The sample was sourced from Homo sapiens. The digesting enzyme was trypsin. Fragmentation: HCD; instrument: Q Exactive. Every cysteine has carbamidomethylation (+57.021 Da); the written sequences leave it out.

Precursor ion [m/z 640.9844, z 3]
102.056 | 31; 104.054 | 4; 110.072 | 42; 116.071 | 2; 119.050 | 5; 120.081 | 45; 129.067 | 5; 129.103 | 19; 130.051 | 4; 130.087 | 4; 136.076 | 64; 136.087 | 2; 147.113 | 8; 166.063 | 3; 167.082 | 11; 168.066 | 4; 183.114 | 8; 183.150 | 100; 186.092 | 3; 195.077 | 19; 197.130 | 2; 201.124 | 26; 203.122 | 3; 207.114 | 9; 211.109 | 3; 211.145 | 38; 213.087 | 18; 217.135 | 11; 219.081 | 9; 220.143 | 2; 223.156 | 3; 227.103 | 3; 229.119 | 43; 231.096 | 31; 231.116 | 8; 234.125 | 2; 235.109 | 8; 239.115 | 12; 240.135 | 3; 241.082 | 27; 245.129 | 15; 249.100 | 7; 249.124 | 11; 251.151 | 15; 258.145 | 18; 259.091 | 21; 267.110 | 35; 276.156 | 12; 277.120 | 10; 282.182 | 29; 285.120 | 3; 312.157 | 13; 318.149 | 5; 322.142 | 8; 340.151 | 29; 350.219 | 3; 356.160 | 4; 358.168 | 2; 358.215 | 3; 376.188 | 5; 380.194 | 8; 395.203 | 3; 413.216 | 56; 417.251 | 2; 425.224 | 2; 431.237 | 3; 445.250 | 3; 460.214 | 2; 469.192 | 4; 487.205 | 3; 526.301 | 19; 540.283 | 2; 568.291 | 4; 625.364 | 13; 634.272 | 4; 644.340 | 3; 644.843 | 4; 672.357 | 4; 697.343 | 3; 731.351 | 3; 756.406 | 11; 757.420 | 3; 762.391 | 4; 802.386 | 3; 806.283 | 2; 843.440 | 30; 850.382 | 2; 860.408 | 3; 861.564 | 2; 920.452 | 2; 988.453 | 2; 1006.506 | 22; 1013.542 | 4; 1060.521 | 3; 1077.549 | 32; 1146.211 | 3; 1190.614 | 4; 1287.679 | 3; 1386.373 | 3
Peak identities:
y1 +K 147.113
y2 +E 276.156
y3 +H 413.216
y3^2 207.114
y4 +I 526.301
y5 +V 625.364
y6 +M 756.406
y7 +S 843.440
y8 +Y 1006.506
y9 +A 1077.549
y10 +I 1190.614
y11 +P 1287.679
y11^2 644.340
b2 +EE 259.091
b3 +V 358.168
b4 +E 487.205
b5 +F 634.272
y1-H2O 129.103
y1-NH3 130.087
y2-H2O 258.145
y3-H2O 395.203
y9-NH3 1060.521
b2-H2O 241.082
b3-H2O 340.151
b4-H2O 469.192
a1 102.056
a2 231.096
internal PI-CO 183.150
internal EV-CO 201.124
internal MV-CO 203.122
internal EV-H2O 211.109
internal PI 211.145
internal FP-CO 217.135
internal SM 219.081
internal IH-CO 223.156
internal EV 229.119
internal MV 231.116
internal AY 235.109
internal HE-CO 239.115
internal FP 245.129
internal HE-H2O 249.100
internal EF-CO 249.124
internal IH 251.151
internal HE 267.110
internal EF 277.120
internal PIA 282.182
internal SMV 318.149
internal AYS 322.142
internal VIH 350.219
internal FPI 358.215
internal VEF 376.188
internal IHE 380.194
imm(M) 104.054
imm(H) 110.072
imm(F) 120.081
imm(Y) 136.076
y11^2+i 644.843
Peptide call: EEVEFPIAYSMVIHEK
Estimated confidence: confident
Modified residues: none | Molecular formula: C88H133N19O27S | Calculated monoisotopic mass: 1919.9339 Da | Precursor error: -1.3 ppm | Backbone bonds with an ion: 14 of 15 | Source protein: Beta-1,3-galactosyl-O-glycosyl-glycoprotein beta-1,6-N-acetylglucosaminyltransferase 3 (GCNT3, O95395) | Species: Homo sapiens | Measured neutral mass: 1919.931 Da | Residues whose order the peaks leave open: none